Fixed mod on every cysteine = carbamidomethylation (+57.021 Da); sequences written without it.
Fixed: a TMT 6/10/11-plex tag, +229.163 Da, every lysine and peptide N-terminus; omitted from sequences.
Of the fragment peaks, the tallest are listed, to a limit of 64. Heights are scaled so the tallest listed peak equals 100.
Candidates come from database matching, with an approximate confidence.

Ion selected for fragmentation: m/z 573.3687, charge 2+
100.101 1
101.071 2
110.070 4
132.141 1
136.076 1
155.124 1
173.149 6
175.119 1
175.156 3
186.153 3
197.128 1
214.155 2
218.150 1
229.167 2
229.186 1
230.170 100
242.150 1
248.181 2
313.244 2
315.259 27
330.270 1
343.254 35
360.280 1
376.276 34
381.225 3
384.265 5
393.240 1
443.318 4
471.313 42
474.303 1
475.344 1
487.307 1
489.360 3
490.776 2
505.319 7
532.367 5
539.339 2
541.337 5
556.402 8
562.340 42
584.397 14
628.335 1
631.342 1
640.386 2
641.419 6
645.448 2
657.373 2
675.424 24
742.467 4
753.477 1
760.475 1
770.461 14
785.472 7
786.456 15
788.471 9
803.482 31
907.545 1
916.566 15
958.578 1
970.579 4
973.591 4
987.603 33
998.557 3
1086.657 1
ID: AVADALK
Match confidence: 50%
Next best: something else, probability 50%
Fragment matches: 230.170 cleaved tag | 376.276 y1 | 443.318 a3 | 471.313 b3 | 489.360 y2 | 657.373 b5 | 675.424 y4 | 742.467 a6 | 770.461 b6

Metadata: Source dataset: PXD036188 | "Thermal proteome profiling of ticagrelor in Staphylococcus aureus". The biological material was derived from Staphylococcus aureus. Sample details: tmt mix: ticagrelor doses and temperatures (2D thermal proteome profiling). Protease used: trypsin. Data acquired on Q Exactive.